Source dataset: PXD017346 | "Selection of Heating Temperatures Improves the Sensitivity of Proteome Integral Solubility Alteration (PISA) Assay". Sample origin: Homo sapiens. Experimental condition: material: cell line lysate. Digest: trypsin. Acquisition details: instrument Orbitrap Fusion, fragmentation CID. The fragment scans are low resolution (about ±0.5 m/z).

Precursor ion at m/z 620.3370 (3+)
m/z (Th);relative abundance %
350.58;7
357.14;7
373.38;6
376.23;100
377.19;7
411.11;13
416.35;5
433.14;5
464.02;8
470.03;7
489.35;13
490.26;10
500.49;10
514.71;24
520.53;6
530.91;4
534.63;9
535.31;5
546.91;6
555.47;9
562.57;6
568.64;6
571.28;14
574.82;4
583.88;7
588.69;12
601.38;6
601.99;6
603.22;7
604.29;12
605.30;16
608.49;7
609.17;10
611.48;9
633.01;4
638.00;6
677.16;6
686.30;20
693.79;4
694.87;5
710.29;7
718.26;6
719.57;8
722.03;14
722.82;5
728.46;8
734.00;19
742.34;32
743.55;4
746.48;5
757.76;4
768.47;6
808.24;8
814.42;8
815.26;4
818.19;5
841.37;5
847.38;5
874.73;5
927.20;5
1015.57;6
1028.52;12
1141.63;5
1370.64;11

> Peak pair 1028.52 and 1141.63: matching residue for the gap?
For a gap of 113.11, the match is leucine or isoleucine (L/I), with residue mass 113.08.

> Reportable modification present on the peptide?
Affirmative: a TMT 6/10/11-plex tag on K14.

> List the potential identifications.
NLELNDDTILNDIK[TMT6plex]
ID confidence: confident, 99%

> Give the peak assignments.
357.14 b(3); 376.23 y(1); 377.19 y(1) iso1; 416.35 y(5)++; 489.35 y(2); 514.71 b(9)++; 571.28 b(10)++; 604.29 y(3); 686.30 b(12)++ or y(10)-H2O++; 742.34 b(13)++; 814.42 b(7); 815.26 b(7) iso1; 1028.52 b(9); 1141.63 b(10); 1370.64 b(12)

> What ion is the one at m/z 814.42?
You are looking at b(7) at m/z 814.42, which corresponds to the first 7 residues (NLELNDD), charge 1+.